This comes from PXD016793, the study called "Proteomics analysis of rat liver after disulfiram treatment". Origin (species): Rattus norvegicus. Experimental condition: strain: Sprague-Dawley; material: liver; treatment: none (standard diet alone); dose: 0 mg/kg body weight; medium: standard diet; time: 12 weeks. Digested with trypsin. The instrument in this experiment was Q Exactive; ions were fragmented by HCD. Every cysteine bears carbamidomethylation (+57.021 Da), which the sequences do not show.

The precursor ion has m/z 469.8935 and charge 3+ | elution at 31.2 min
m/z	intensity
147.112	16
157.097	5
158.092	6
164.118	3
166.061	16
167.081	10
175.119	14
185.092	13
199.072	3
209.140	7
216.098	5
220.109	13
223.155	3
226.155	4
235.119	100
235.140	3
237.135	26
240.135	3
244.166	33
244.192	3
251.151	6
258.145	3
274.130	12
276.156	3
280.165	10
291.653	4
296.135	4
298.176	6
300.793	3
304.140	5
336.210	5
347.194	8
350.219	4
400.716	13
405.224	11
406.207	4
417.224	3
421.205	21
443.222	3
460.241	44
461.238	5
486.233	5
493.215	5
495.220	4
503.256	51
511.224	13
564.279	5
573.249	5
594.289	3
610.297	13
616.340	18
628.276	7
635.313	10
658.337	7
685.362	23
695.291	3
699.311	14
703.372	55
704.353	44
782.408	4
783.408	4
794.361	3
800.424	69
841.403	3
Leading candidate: SAHSQVVAGM(ox)NYK 90%
Calculated monoisotopic mass: 1406.6612 Da
Share of listed intensity explained: 11%
Bond coverage: 6 of 12
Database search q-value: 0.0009
Fragment ions: 147.112: y1; 628.276: y5; 699.311: y6; 296.135: b3; 511.224: b5; 610.297: b6; 406.207: y3-H2O; 564.279: y5-CH4SO; 635.313: y6-CH4SO; 493.215: b5-H2O